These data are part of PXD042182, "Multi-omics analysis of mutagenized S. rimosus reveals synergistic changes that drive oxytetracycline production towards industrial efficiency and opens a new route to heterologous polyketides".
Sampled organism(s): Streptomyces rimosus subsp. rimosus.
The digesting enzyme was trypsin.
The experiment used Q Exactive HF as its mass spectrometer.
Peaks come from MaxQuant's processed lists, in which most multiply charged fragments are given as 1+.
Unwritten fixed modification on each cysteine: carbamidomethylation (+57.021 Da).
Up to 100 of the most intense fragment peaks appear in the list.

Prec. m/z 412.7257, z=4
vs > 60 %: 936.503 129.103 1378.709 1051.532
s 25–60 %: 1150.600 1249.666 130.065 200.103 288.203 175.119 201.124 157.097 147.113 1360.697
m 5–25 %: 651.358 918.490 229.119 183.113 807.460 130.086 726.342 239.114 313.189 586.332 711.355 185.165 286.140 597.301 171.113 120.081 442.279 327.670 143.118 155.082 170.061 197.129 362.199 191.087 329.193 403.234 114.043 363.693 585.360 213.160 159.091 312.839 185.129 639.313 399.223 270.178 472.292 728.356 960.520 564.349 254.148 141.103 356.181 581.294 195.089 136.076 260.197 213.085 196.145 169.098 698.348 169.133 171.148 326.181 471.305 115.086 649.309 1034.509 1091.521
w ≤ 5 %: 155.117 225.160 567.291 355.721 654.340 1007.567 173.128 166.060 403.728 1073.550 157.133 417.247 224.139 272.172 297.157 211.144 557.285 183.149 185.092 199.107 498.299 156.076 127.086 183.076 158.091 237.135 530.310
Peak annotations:
175.119	y1
288.203	y2
417.247	y3
651.358	y5
326.181	y5^2
807.460	y6
936.503	y7
312.839	y7^3
1051.532	y8
1150.600	y9
1249.666	y10
1378.709	y11
171.113	b2
399.223	b4
1360.697	b12
158.091	y1-NH3
918.490	y7-H2O
1034.509	y8-NH3
567.291	y9-NH3^2
143.118	a2
129.103	internal GV-CO
157.097	internal GV
201.124	internal VE-CO
229.119	internal VE
286.140	internal GVE
Call: LGVEVVDERPHELR
P(correct): 99%
Could also be: -
Modifications: none
Elemental formula: C71H118N22O23
Matched intensity: 54%
Bonds covered: 11 of 13
From protein: NAD-specific glutamate dehydrogenase (gdhB2, A0ABY3Z564)
Protein's organism: Streptomyces rimosus
Observed mass: 1646.874 Da
Residues the ladder does not order: L1-G2, P10-H11